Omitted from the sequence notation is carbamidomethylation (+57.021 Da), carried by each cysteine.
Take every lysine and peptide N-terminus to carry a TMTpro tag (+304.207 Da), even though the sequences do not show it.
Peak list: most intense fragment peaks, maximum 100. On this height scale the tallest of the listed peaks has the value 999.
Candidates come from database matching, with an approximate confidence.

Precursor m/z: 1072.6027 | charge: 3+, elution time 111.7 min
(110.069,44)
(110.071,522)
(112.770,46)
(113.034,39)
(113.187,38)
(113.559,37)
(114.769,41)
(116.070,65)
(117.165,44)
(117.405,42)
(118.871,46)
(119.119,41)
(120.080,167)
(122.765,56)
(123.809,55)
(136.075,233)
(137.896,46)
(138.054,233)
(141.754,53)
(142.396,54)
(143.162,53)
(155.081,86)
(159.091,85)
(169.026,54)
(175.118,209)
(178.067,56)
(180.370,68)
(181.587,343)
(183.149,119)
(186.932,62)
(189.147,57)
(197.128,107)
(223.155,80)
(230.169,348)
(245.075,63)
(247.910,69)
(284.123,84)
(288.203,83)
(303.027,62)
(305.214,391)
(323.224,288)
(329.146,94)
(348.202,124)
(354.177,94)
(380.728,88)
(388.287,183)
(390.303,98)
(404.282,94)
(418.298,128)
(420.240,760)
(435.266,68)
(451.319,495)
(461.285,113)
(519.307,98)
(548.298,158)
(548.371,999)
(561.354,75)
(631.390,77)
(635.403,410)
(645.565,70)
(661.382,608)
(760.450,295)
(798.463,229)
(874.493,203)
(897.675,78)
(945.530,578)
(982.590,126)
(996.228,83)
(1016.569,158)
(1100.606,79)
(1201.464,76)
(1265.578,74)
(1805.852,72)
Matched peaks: 451.319 y1 | 548.371 y2 | 635.403 y3 | 798.463 y4 | 982.590 y6 | 1100.606 y18++ | 420.240 b1 | 548.298 b3 | 661.382 b4 | 760.450 b5 | 874.493 b6 | 945.530 b7 | 1016.569 b8 | 329.146 int AQE | 348.202 int PLH | 461.285 int PLHL | 631.390 int PLHLVA | 110.071 immonium H | 136.075 immonium Y | 305.214 intact tag
Best hit: N[+0.9840]GALVNAATAGAQETPLHLVALYSPK
Confidence in the match: 90%
PTMs: deamidation on N1; Chemical formula: C132[13C]14H237N33[15N]4O43; Theoretical neutral mass: 3214.7847 Da; Share of listed intensity explained: 58%; Backbone bonds with an ion: 12 of 25; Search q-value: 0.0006; Protein's organism: Mus musculus; Order taken from the database: G2-A3, T9-V20, A21-L22

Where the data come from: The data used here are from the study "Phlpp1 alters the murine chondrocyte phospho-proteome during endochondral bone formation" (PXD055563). Organism: Mus musculus. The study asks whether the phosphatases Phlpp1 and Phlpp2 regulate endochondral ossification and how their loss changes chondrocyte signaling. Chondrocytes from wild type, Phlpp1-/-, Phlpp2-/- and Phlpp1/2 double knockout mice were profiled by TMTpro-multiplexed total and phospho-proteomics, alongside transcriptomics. Experimental condition: material: chondrocytes; extract: total protein (unenriched); fraction: 11. The digestion used trypsin. Mass spectrometer: Orbitrap Fusion Lumos.